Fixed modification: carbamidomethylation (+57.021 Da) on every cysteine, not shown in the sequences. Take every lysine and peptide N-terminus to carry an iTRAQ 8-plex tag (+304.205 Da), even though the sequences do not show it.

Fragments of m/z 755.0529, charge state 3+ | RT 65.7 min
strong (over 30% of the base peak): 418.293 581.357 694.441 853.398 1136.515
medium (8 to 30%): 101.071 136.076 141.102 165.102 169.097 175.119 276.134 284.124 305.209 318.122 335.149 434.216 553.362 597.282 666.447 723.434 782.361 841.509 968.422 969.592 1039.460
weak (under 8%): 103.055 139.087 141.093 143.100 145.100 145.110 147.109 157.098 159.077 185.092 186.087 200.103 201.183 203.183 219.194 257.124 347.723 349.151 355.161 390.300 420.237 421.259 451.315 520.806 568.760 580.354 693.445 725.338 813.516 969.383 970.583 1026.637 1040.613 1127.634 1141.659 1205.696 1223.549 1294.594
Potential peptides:
1. LYIFQASPADAGQYVCR (99%)
Modifications: only the fixed ones | Theoretical neutral mass: 2262.1410 Da | Backbone bonds with an ion: 16 of 16 | Organism: Homo sapiens | Observed mass: 2262.137 Da
Peak annotations: b_3 at 694.44 | b_2 at 581.36 | b_1 at 418.29 | y_7 at 853.40 | y_10 at 1136.52 | PAD internal at 284.12 | y_6 at 782.36 | FQ internal at 276.13 | y_8 at 968.42 | b_4 at 841.51 | a_2 at 553.36 | PA-CO internal at 141.10 | y_1 at 175.12 | y_9 at 1039.46 | imm Q at 101.07 | imm Y at 136.08 | y_4 at 597.28 | a_3 at 666.45 | y_2 at 335.15 | PA internal at 169.10 | y_2-NH3 at 318.12 | whole tag at 305.21 | y_3 at 434.22 | a_1 at 390.30 | y_11 at 1223.55 | y_5 at 725.34 | PADA internal at 355.16 | AS internal at 159.08 | a_4 at 813.52 | y_10²⁺ at 568.76 | b_7 at 1127.63 | SP-CO internal at 157.10 | SP internal at 185.09 | AGQ internal at 257.12 | GQ internal at 186.09 | GQY internal at 349.15 | QA internal at 200.10 | y_12 at 1294.59 | b_6 at 1040.61

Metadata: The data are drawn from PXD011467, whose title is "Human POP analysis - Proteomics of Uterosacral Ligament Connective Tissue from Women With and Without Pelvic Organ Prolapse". Biological source: Homo sapiens. Sample conditions: material: uterosacral ligament connective tissue. The peptides come from proteins digested with trypsin. Source instrument: Q Exactive.